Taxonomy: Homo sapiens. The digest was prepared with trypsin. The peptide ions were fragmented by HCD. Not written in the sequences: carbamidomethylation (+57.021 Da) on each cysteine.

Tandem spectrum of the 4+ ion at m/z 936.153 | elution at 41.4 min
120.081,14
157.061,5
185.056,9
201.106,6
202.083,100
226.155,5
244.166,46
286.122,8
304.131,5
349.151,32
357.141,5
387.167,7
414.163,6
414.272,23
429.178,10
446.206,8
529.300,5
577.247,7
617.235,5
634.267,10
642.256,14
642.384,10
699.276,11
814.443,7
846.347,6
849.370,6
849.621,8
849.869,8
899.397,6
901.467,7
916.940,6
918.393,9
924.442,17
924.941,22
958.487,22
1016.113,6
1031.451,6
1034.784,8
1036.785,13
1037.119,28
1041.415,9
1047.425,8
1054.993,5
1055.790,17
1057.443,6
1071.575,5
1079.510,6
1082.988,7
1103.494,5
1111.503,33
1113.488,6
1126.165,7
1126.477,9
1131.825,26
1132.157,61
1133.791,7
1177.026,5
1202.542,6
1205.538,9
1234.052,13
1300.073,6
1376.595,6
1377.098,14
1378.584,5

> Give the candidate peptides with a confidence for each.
{"SNFPMGPGSDGPMGGMGGMEPHHM[+15.9949]NGSLGSGDIDGLPK": 0.95}

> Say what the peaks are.
244.166  y2+
414.272  y4+
529.300  y5+
642.384  y6+
901.467  y9+
958.487  y10+
1071.575  y11+
924.442  y18++
1082.988  y21++
1111.503  y22++
1177.026  y23++
1205.538  y24++
1234.052  y25++
1376.595  y28++
1036.785  y32+++
1055.790  y33+++
1131.825  y35+++
202.083  b2+
349.151  b3+
446.206  b4+
577.247  b5+
634.267  b6+
1047.425  b11+
226.155  y2-H2O+
1079.510  y22-CH4SO++
185.056  b2-NH3+
429.178  b4-NH3+
617.235  b6-NH3+
1126.477  b12-H2O+
286.122  int PMG
357.141  int PGSD
414.163  int PGSDG
120.081  immonium F
924.941  y18++ iso1
1037.119  y32+++ iso1
1132.157  y35+++ iso1
1377.098  y28++ iso1

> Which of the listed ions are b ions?
b2, b3, b4, b5, b6 and b11.

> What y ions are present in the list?
y2, y4, y5, y6, y9, y10, y11, y18, y21, y22, y23, y24, y25, y28, y32, y33 and y35.

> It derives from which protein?
Single-stranded DNA-binding protein 3 (SSBP3, Q9BWW4), residues 308 to 345.

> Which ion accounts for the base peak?
m/z 202.083 is due to b2+, that is, the first 2 residues (SN), charge 1+.